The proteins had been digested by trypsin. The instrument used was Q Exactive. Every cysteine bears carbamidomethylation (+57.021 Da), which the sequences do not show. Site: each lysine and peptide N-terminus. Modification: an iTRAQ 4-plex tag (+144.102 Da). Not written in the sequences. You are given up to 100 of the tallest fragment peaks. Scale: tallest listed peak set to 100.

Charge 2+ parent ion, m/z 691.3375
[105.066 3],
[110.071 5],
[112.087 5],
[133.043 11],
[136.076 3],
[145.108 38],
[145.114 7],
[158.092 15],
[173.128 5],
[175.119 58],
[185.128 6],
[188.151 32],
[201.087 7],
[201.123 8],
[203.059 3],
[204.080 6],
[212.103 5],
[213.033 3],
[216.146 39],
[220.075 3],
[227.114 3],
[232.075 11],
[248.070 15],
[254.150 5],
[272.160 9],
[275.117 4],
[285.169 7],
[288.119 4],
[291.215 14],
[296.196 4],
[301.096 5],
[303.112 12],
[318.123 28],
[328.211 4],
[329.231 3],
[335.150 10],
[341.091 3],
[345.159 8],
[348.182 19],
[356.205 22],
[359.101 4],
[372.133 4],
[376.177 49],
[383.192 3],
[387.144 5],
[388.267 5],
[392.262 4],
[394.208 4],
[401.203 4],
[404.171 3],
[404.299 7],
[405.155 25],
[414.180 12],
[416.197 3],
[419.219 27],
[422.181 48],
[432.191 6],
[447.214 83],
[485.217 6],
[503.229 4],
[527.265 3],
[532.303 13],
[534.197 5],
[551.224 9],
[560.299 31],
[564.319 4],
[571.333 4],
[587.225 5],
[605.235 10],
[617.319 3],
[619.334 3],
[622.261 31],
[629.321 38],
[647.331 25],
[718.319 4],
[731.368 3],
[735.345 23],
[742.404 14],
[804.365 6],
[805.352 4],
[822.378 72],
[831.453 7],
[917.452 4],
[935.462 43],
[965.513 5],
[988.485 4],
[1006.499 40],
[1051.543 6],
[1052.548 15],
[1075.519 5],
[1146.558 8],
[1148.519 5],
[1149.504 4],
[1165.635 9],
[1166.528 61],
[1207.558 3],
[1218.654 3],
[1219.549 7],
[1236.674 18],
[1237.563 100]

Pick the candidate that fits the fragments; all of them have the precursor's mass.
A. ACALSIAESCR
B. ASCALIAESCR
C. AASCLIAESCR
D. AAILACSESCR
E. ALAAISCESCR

Answer: A

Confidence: very strong
Explained peaks:
447.214 → b3
822.378 → y7
1166.528 → y10
175.119 → y1
376.177 → b2
422.181 → y3
935.462 → y8
1006.499 → y9
216.146 → b1
145.108 → whole tag
629.321 → b5-H2O
188.151 → a1
622.261 → y5
560.299 → b4
318.123 → y2-NH3
419.219 → a3
405.155 → y3-NH3
647.331 → b5
735.345 → y6
348.182 → a2
248.070 → internal SC
158.092 → y1-NH3
742.404 → b6-H2O
532.303 → a4
232.075 → internal CA
133.043 → imm. C(cam)
335.150 → y2
605.235 → y5-NH3
272.160 → internal ALS
551.224 → y4
345.159 → internal CAL
201.123 → internal LS
201.087 → internal AE
831.453 → b7
804.365 → y7-H2O
432.191 → internal CALS
204.080 → internal CA-CO
185.128 → internal AL
534.197 → y4-NH3
112.087 → imm. R-NH3
173.128 → internal LS-CO
1148.519 → y10-H2O
254.150 → internal ALS-H2O
1149.504 → y10-NH3
288.119 → internal AES
805.352 → y7-NH3
988.485 → y9-H2O
401.203 → internal SIAE
718.319 → y6-NH3
917.452 → y8-H2O
619.334 → a5
404.171 → y3-H2O
1207.558 → b10
220.075 → internal SC-CO